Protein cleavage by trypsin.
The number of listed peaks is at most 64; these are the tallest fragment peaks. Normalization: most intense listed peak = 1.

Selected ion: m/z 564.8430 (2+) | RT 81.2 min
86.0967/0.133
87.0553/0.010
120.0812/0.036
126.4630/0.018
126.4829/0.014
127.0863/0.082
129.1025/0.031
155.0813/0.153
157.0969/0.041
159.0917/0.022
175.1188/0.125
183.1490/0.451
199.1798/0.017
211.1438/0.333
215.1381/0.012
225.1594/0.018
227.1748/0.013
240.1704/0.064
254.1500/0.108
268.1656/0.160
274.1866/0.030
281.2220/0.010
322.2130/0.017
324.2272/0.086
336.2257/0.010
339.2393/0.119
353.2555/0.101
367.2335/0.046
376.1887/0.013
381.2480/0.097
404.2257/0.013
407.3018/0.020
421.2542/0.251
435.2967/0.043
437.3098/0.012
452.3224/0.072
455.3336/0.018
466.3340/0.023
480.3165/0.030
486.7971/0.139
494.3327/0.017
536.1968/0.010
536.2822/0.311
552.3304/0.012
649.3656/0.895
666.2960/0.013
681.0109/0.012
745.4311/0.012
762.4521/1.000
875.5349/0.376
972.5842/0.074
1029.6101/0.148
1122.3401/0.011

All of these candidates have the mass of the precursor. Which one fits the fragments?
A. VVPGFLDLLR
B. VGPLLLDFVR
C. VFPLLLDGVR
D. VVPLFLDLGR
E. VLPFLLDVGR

Candidate B: VGPLLLDFVR. b and y ions matched: 2 for A, 14 for B, 3 for C, 2 for D and 2 for E.

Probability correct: 0.99
Peak annotations: 86.0967: immonium L/I; 120.0812: immonium F; 127.0863: int. GP-CO; 129.1025: a2; 155.0813: int. GP; 157.0969: b2; 175.1188: y1; 183.1490: int. PL-CO; 199.1798: int. LL-CO; 211.1438: int. PL; 227.1748: int. LL; 254.1500: b3; 268.1656: int. GPL; 274.1866: y2; 324.2272: int. PLL; 339.2393: a4; 367.2335: b4; 376.1887: int. LDF; 381.2480: int. GPLL; 404.2257: y3-NH3; 421.2542: y3; 437.3098: int. PLLL; 452.3224: a5; 480.3165: b5; 486.7971: y8 2+; 536.2822: y4; 649.3656: y5; 762.4521: y6; 875.5349: y7; 972.5842: y8; 1029.6101: y9